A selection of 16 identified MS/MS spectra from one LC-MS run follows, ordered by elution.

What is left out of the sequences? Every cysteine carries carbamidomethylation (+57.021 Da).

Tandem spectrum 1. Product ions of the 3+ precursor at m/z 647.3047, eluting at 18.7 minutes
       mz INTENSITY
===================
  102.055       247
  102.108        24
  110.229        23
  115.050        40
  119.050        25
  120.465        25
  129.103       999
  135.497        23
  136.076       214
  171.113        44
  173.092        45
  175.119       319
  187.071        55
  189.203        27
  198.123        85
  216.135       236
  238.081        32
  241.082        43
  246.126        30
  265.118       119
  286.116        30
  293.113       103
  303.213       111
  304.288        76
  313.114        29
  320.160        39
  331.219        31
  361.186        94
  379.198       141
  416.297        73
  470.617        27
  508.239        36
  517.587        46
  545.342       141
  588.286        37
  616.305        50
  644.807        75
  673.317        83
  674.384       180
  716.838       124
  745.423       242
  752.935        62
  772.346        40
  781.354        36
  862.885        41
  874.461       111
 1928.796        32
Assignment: SKYESGGGGGGEEAEEIKR
Conf.: 99%
Peak annotations: 102.055 E immonium, 115.050 GG internal, 136.076 Y immonium, 175.119 y1, 187.071 GE internal, 198.123 b2-18, 216.135 b2, 265.118 YE-28 internal, 293.113 YE internal, 303.213 y2, 361.186 b3-18, 379.198 b3, 416.297 y3, 508.239 b4, 545.342 y4, 616.305 y12(2+), 644.807 y13(2+), 673.317 y14(2+), 674.384 y5, 716.838 y15(2+), 745.423 y6, 772.346 y16-18(2+), 781.354 y16(2+), 862.885 y17(2+), 874.461 y7

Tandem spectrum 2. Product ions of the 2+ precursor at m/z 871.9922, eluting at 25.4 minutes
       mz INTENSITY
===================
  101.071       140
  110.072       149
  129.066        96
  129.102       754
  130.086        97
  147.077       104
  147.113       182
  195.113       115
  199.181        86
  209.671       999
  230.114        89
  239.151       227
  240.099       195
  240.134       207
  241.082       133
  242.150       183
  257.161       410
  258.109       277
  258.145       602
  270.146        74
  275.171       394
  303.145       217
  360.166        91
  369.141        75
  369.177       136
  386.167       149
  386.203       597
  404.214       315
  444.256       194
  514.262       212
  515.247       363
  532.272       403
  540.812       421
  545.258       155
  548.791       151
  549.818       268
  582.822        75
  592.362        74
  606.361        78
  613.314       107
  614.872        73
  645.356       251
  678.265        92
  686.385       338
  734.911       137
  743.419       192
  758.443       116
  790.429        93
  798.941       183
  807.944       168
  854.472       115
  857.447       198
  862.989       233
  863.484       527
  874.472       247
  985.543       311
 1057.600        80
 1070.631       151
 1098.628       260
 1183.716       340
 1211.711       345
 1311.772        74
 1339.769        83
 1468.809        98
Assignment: STVRLEGNKLIQEQK
Conf.: 99%
Peak annotations: 101.071 Q immonium, 129.102 y1-18, 130.086 y1-17, 147.113 y1, 230.114 QE-28 internal, 240.099 QE-18 internal, 242.150 IQ internal, 257.161 y2-18, 258.109 QE internal, 258.145 y2-17, 270.146 b3-18, 275.171 y2, 386.167 QEQ internal, 386.203 y3-18, 404.214 y3, 444.256 b4, 514.262 y4-18, 515.247 y4-17, 532.272 y4, 540.812 b10-18(2+), 549.818 b10(2+), 606.361 b11(2+), 645.356 y5, 686.385 b6, 734.911 b13(2+), 758.443 y6, 790.429 b14-17(2+), 798.941 b14(2+), 857.447 b8, 862.989 precursor-18(2+), 863.484 precursor-17(2+), 985.543 b9, 1057.600 y9, 1070.631 a10, 1098.628 b10, 1183.716 a11, 1211.711 b11, 1311.772 a12, 1339.769 b12, 1468.809 b13

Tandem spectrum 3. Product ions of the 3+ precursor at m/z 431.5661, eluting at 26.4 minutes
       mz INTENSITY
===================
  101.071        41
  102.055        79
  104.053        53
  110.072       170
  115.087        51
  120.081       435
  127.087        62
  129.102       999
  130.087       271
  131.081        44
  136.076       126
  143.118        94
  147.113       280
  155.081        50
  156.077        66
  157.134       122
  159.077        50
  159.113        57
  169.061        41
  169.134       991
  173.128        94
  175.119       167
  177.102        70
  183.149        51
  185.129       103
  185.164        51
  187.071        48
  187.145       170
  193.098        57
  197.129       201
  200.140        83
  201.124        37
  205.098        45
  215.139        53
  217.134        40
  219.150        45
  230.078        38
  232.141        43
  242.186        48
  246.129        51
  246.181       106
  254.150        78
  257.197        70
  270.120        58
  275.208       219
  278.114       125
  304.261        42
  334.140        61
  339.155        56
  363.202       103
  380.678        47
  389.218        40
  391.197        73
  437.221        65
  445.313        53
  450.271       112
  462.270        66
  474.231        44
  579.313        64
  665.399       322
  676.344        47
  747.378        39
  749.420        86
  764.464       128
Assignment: AKTINDAEGFVK
Conf.: 99%
Peak annotations: 102.055 E immonium, 120.081 F immonium, 129.102 y1-18, 130.087 y1-17, 147.113 y1, 197.129 y3(2+), 200.140 b2, 246.181 y2, 334.140 EGF internal, 450.271 y4, 579.313 y5

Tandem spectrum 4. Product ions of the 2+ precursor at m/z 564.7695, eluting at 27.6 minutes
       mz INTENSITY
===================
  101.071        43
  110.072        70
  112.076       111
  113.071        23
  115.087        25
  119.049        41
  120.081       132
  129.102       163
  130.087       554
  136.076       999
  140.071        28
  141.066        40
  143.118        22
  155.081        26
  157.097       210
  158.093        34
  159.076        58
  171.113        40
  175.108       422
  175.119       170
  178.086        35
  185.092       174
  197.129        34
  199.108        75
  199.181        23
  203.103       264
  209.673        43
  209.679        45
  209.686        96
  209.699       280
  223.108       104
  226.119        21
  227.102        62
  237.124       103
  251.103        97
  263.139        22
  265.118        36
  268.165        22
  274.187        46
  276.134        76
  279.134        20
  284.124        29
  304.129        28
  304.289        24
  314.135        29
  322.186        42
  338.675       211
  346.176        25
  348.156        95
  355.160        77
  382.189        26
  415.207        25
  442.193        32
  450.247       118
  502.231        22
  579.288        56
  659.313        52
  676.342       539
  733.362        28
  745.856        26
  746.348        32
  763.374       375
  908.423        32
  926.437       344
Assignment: TTYSPEQFR
Conf.: 99%
Peak annotations: 101.071 Q immonium, 120.081 F immonium, 136.076 Y immonium, 158.093 y1-17, 175.108 a2, 175.119 y1, 185.092 b2-18, 199.108 PE-28 internal, 203.103 b2, 223.108 YS-28 internal, 227.102 PE internal, 237.124 TY-28 internal, 251.103 YS internal, 265.118 TY internal, 276.134 QF internal, 314.135 SPE internal, 322.186 y2, 338.675 y5(2+), 348.156 b3-18, 355.160 PEQ internal, 382.189 y6(2+), 442.193 SPEQ internal, 450.247 y3, 502.231 PEQF internal, 579.288 y4, 659.313 y5-17, 676.342 y5, 746.348 y6-17, 763.374 y6, 908.423 y7-18, 926.437 y7

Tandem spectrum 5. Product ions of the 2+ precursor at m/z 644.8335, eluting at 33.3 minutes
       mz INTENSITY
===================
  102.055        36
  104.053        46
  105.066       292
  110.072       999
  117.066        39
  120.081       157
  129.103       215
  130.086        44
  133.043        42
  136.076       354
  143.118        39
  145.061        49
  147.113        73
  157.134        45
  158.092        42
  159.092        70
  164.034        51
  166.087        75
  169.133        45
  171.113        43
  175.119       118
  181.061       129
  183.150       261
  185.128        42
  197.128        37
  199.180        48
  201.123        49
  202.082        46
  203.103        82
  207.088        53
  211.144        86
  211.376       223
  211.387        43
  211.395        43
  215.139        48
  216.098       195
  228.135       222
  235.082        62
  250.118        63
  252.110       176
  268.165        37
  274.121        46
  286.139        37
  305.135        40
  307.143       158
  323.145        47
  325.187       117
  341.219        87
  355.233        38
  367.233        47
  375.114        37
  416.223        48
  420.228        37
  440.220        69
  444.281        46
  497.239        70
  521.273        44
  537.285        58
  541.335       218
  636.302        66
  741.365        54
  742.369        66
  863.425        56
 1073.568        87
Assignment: SQPLNIDTICK
Conf.: 90%
Peak annotations: 129.103 y1-18, 130.086 y1-17, 133.043 C(cam) immonium, 147.113 y1, 216.098 b2, 307.143 y2, 420.228 y3, 521.273 y4, 537.285 y9(2+), 636.302 y5, 863.425 y7, 1073.568 y9

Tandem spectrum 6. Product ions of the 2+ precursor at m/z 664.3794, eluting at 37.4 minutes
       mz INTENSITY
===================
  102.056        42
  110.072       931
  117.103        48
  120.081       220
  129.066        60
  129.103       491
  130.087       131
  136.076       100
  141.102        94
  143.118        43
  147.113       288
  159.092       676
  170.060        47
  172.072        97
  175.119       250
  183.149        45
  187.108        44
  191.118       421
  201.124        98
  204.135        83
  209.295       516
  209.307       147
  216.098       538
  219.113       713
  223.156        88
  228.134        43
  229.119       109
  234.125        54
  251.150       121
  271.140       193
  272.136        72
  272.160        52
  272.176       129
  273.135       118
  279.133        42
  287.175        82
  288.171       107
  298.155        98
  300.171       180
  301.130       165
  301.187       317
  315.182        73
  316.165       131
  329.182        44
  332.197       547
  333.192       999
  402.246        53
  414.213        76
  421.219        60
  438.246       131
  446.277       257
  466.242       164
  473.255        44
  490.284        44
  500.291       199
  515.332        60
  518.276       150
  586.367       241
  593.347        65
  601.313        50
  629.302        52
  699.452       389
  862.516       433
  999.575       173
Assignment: TNLHYIALLNR
Conf.: 99%
Peak annotations: 110.072 H immonium, 136.076 Y immonium, 175.119 y1, 216.098 b2, 272.136 y2-17, 301.187 a3, 329.182 b3, 402.246 y3, 414.213 LHY internal, 438.246 a4, 466.242 b4, 500.291 y8(2+), 515.332 y4, 586.367 y5, 601.313 a5, 629.302 b5, 699.452 y6, 862.516 y7, 999.575 y8

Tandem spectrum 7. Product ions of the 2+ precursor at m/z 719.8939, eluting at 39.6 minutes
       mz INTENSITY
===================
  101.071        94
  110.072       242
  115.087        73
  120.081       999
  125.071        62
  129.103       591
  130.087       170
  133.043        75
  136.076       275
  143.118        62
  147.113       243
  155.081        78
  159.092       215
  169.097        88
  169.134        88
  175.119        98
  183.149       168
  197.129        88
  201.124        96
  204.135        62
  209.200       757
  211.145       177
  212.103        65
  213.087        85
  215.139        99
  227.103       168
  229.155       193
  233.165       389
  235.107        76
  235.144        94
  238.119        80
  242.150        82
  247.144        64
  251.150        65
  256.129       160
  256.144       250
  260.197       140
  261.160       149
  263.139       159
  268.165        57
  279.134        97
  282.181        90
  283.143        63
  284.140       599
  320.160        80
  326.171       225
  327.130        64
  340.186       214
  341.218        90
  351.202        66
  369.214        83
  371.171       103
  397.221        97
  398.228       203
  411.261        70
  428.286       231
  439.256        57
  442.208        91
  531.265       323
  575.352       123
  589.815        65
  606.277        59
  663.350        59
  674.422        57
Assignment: IFTDCKVFPALK
Conf.: 99%
Peak annotations: 120.081 F immonium, 129.103 y1-18, 130.087 y1-17, 133.043 C(cam) immonium, 147.113 y1, 233.165 a2, 260.197 y2, 261.160 b2, 282.181 PAL internal, 411.261 y4-17, 428.286 y4, 575.352 y5, 589.815 y10(2+), 663.350 y11(2+), 674.422 y6

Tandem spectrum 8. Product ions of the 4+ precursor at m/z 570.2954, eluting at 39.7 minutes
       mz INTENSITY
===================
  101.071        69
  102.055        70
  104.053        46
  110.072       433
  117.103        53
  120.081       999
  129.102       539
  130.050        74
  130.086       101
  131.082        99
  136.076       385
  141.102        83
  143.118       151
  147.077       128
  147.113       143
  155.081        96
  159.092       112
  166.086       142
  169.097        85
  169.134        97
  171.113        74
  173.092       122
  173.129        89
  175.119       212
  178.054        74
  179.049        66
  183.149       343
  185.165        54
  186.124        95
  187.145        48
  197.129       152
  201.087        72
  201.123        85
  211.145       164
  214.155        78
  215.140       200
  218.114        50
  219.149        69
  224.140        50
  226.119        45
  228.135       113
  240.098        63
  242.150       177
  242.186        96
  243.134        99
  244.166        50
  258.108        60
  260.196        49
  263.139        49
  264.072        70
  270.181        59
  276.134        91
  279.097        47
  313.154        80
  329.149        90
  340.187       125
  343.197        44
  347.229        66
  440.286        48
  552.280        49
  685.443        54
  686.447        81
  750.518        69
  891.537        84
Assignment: IGSNMHVLNHYHQWLTSLK
Conf.: 90%
Peak annotations: 101.071 Q immonium, 104.053 M immonium, 110.072 H immonium, 129.102 y1-18, 130.086 y1-17, 136.076 Y immonium, 143.118 a2, 147.113 y1, 159.092 W immonium, 171.113 b2, 242.186 y2-18, 260.196 y2, 347.229 y3, 552.280 b10(2+)

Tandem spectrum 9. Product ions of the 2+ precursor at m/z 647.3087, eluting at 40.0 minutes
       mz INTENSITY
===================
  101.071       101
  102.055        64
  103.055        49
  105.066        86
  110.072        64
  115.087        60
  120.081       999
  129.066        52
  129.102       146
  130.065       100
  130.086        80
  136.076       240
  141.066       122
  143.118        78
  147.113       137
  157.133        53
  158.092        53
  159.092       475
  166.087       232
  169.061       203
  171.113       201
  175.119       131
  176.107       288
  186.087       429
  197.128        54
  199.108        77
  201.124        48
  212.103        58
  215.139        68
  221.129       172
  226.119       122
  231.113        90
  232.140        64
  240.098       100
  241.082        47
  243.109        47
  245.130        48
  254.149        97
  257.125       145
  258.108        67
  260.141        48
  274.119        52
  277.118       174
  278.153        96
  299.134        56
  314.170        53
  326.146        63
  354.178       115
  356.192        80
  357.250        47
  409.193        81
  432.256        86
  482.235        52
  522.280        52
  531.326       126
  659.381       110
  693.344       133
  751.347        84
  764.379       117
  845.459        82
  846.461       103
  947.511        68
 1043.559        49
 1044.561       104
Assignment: ANASWAGNLMMK
Conf.: 99%
Peak annotations: 129.102 y1-18, 130.086 y1-17, 147.113 y1, 158.092 a2, 159.092 W immonium, 169.061 b2-17, 186.087 b2, 240.098 b3-17, 243.109 AGN internal, 257.125 b3, 260.141 y2-18, 278.153 y2, 326.146 b4-18, 356.192 AGNL internal, 409.193 y3, 522.280 y4, 693.344 y6, 764.379 y7
Looks chimeric with: FTPTWQVTVGR, charge 2, m/z 646.34; its peaks: 175.119 y1, 232.140 y2, 432.256 y4, 531.326 y5, 659.381 y6, 845.459 y7, 1043.559 y9

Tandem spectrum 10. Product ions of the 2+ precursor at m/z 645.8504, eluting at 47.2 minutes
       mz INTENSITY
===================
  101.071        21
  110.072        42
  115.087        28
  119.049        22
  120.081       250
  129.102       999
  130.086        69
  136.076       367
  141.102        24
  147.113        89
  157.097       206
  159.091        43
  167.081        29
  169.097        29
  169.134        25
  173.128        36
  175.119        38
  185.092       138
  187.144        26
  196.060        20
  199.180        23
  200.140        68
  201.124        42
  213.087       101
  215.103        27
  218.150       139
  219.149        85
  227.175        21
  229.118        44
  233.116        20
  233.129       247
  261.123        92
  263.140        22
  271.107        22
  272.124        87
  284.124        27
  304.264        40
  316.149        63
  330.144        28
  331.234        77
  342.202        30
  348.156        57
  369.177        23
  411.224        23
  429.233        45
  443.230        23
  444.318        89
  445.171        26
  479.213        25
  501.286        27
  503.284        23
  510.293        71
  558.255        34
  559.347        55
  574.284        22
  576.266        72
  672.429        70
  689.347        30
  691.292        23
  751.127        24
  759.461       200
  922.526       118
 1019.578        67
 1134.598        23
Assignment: GVDPYSLDLLAK
Conf.: 99%
Peak annotations: 129.102 a2, 130.086 y1-17, 136.076 Y immonium, 147.113 y1, 157.097 b2, 185.092 DP-28 internal, 199.180 LL-28 internal, 200.140 y2-18, 201.124 y2-17, 213.087 DP internal, 215.103 VD internal, 218.150 y2, 227.175 LL internal, 229.118 LD internal, 233.129 PY-28 internal, 261.123 PY internal, 272.124 b3, 316.149 SLD internal, 330.144 PYS-18 internal, 331.234 y3, 342.202 LDL internal, 348.156 PYS internal, 369.177 b4, 429.233 SLDL internal, 444.318 y4, 479.213 YSLD internal, 501.286 y9-18(2+), 510.293 y9(2+), 559.347 y5, 576.266 PYSLD internal, 672.429 y6, 689.347 PYSLDL internal, 759.461 y7, 922.526 y8, 1019.578 y9, 1134.598 y10

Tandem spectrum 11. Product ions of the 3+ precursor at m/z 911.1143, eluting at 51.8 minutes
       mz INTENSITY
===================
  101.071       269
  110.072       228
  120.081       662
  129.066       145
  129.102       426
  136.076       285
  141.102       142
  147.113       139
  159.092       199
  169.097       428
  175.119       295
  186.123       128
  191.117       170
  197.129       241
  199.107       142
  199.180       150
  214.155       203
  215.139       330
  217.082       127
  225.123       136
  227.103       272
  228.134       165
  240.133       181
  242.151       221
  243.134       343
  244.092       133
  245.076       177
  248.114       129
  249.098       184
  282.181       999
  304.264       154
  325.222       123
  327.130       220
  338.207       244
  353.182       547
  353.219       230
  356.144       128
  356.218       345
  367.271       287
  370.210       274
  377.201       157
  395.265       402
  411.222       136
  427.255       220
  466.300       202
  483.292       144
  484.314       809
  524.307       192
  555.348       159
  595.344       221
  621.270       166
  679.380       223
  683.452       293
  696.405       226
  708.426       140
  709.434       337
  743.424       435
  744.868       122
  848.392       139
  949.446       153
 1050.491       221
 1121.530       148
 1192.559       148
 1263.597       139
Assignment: QLQINVDEAQDTLAAATTNLDETEK
Conf.: 99%
Peak annotations: 101.071 a1, 129.102 y1-18, 147.113 y1, 214.155 a2, 225.123 b2-17, 242.151 b2, 353.182 b3-17, 370.210 b3, 377.201 y3, 483.292 b4, 621.270 y5, 679.380 b6-17, 696.405 b6, 848.392 y7, 949.446 y8, 1050.491 y9, 1121.530 y10, 1192.559 y11, 1263.597 y12

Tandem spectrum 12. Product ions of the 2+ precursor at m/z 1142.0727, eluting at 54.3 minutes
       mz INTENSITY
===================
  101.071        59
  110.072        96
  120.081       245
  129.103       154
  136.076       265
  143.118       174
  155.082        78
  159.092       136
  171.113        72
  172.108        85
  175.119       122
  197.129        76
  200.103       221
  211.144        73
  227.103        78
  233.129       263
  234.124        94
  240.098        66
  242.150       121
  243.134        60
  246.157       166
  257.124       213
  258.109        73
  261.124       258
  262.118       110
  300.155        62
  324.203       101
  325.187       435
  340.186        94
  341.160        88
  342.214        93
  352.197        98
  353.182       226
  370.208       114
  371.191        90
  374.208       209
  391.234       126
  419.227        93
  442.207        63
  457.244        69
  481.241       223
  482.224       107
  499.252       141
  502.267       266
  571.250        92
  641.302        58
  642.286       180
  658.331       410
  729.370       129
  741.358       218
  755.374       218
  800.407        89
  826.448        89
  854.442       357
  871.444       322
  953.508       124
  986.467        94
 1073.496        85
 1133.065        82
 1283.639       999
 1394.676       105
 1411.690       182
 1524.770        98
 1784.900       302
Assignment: QAGIEPYLQPLSDAAAPWEAR
Conf.: 99%
Peak annotations: 101.071 a1, 136.076 Y immonium, 143.118 GI-28 internal, 159.092 W immonium, 171.113 GI internal, 172.108 a2, 175.119 y1, 200.103 b2, 211.144 PL internal, 227.103 EP internal, 233.129 PY-28 internal, 240.098 b3-17, 242.150 LQ internal, 243.134 IE internal, 246.157 y2, 257.124 b3, 258.109 DAA internal, 261.124 PY internal, 300.155 GIE internal, 340.186 IEP internal, 342.214 a4, 352.197 b4-18, 353.182 b4-17, 370.208 b4, 371.191 AGIE internal, 374.208 PYL internal, 481.241 b5-18, 482.224 b5-17, 499.252 b5, 502.267 PYLQ internal, 641.302 y5-17, 658.331 y5, 729.370 y6, 741.358 b7-18, 800.407 y7, 854.442 b8-18, 871.444 y8, 986.467 y9, 1073.496 y10, 1133.065 precursor-18(2+), 1283.639 y12, 1411.690 y13, 1524.770 y14, 1784.900 y16

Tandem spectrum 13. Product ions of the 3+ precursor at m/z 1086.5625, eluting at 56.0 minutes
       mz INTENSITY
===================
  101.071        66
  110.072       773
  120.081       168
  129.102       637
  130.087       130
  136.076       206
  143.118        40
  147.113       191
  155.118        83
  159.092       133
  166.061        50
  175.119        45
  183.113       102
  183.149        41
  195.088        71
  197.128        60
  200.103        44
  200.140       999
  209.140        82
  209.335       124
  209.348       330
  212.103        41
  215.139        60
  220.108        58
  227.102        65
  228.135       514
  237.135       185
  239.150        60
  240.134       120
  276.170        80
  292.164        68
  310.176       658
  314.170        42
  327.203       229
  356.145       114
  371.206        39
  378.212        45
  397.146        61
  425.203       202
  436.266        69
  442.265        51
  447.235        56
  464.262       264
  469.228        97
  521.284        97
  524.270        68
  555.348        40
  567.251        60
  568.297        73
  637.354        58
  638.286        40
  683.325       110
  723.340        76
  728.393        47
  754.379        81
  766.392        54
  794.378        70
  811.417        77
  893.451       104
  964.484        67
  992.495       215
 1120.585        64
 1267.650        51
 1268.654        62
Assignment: NIVHGSDAVASAQKEIALWFKPEELVDYK
Conf.: 99%
Peak annotations: 101.071 Q immonium, 110.072 H immonium, 120.081 F immonium, 129.102 y1-18, 130.087 y1-17, 136.076 Y immonium, 147.113 y1, 159.092 W immonium, 195.088 HG internal, 200.103 AQ internal, 200.140 a2, 209.140 VH-28 internal, 227.102 PE internal, 228.135 b2, 237.135 VH internal, 276.170 FK internal, 292.164 y2-18, 310.176 y2, 314.170 EIA internal, 327.203 b3, 356.145 PEE internal, 371.206 ALW internal, 397.146 HGSD internal, 425.203 y3, 436.266 a4, 442.265 KEIA internal, 464.262 b4, 469.228 PEEL internal, 521.284 b5, 524.270 y4, 568.297 PEELV internal, 637.354 y5, 683.325 PEELVD internal, 723.340 b7, 754.379 b15(2+), 766.392 y6, 794.378 b8, 893.451 b9, 964.484 b10, 992.495 y8, 1120.585 y9, 1267.650 y10, 1268.654 y10 13C

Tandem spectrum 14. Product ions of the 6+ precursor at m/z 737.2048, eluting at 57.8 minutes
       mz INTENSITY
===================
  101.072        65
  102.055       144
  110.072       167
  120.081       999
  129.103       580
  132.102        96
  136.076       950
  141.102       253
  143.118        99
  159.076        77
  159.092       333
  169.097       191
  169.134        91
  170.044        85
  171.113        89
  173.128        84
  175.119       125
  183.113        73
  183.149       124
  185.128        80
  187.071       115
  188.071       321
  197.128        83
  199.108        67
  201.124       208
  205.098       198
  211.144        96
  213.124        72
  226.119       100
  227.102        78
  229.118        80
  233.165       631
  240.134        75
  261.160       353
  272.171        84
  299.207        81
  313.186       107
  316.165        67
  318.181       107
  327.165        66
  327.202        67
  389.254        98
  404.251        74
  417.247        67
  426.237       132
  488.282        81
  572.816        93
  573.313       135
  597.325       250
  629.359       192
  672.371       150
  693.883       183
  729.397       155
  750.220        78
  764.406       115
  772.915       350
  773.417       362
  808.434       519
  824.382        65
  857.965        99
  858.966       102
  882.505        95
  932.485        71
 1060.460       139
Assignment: LFVGGLKPETTEDDLREYFGSYGEVASAEIAVMRETGKPR
Conf.: 90%
Peak annotations: 102.055 E immonium, 120.081 F immonium, 136.076 Y immonium, 143.118 GL-28 internal, 159.076 AS internal, 171.113 GL internal, 175.119 y1, 185.128 IA internal, 187.071 GE internal, 199.108 PE-28 internal, 201.124 DL-28 internal, 205.098 FG internal, 227.102 PE internal, 229.118 DL internal, 233.165 a2, 261.160 b2, 272.171 y2, 299.207 GLK internal, 327.202 VGGL internal, 389.254 a4, 417.247 b4, 572.816 y10(2+), 629.359 y11(2+), 693.883 y12(2+), 729.397 y13(2+), 764.406 y14-17(2+), 772.915 y14(2+), 773.417 y14(2+) 13C, 808.434 y15(2+), 857.965 y16(2+)

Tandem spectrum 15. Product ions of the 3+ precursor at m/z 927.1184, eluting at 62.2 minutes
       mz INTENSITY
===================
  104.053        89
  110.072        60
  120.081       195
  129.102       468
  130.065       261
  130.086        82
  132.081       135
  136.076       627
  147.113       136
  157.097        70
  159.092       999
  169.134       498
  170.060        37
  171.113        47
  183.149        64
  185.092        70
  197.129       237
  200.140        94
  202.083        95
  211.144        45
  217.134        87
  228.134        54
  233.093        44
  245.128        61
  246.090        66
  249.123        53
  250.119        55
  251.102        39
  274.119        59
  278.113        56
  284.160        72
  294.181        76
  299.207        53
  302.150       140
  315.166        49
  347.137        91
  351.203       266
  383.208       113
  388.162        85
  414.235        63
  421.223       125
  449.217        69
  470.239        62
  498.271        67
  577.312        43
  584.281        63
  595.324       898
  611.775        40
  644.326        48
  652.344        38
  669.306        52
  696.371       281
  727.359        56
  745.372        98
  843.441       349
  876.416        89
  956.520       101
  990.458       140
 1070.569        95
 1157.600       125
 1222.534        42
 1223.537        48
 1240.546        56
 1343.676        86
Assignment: KVADETTMNYSPVWSNIFTPFGFK
Conf.: 99%
Peak annotations: 104.053 M immonium, 120.081 F immonium, 129.102 y1-18, 130.086 y1-17, 136.076 Y immonium, 147.113 y1, 157.097 SP-28 internal, 159.092 W immonium, 169.134 PV-28 internal, 171.113 VA internal, 185.092 SP internal, 197.129 PV internal, 200.140 NI-28 internal, 202.083 SN internal, 211.144 b2-17, 217.134 PF-28 internal, 228.134 NI internal, 233.093 YS-18 internal, 245.128 PF internal, 246.090 MN internal, 249.123 FT internal, 250.119 NY-28 internal, 251.102 YS internal, 274.119 WS internal, 278.113 NY internal, 284.160 SPV internal, 294.181 y2, 299.207 b3, 302.150 PFG internal, 315.166 SNI internal, 347.137 TMN internal, 351.203 y3, 383.208 PVW internal, 388.162 WSN internal, 414.235 b4, 449.217 PFGF internal, 470.239 SPVW internal, 498.271 y4, 584.281 PVWSN internal, 595.324 y5, 611.775 b11-18(2+), 644.326 b6, 669.306 b12(2+), 696.371 y6, 727.359 b7-18, 745.372 b7, 843.441 y7, 876.416 b8, 956.520 y8, 990.458 b9, 1070.569 y9, 1157.600 y10, 1222.534 b11-18, 1223.537 b11-18 13C, 1240.546 b11, 1343.676 y11

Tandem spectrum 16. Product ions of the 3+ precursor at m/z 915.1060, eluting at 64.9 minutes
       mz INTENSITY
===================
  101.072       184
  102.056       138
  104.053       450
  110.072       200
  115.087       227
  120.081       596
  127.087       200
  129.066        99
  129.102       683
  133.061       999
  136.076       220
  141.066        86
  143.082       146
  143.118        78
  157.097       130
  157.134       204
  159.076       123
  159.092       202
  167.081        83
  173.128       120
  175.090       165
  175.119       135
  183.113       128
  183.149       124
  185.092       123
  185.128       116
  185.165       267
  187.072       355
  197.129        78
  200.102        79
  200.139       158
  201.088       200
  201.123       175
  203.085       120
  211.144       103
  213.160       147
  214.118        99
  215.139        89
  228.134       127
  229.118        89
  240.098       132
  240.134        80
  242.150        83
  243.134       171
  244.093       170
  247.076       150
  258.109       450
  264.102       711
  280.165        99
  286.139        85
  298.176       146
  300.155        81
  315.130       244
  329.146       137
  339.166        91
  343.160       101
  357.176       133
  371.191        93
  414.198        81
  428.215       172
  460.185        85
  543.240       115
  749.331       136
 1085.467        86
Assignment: AAGDLDQDAEVLKEALEQVGVGEAAMN
Conf.: 90%
Peak annotations: 101.072 Q immonium, 102.056 E immonium, 104.053 M immonium, 115.087 a2, 133.061 y1, 143.082 b2, 200.102 b3, 214.118 GVG internal, 240.098 GEA-18 internal, 244.093 AGD internal, 247.076 y2-17, 258.109 GEA internal, 264.102 y2, 286.139 GDL internal, 300.155 AEV internal, 315.130 b4, 329.146 GEAA internal, 343.160 GVGE internal, 357.176 LDQ internal, 371.191 LEQ internal, 414.198 EQVG internal, 428.215 b5, 543.240 b6, 1085.467 b11

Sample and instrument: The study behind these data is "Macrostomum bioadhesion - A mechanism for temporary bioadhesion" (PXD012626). This one is from Macrostomum lignano. The study identifies the proteins behind temporary adhesion in the flatworm Macrostomum lignano. Adhesive footprints from intact and tail-amputated worms, deglycosylated tail tissue, and lectin PNA pull-downs with blocked-lectin controls were analysed by LC-MS/MS after digestion with different proteases. The proteins had been digested by trypsin. Acquisition details: instrument Q Exactive, fragmentation HCD.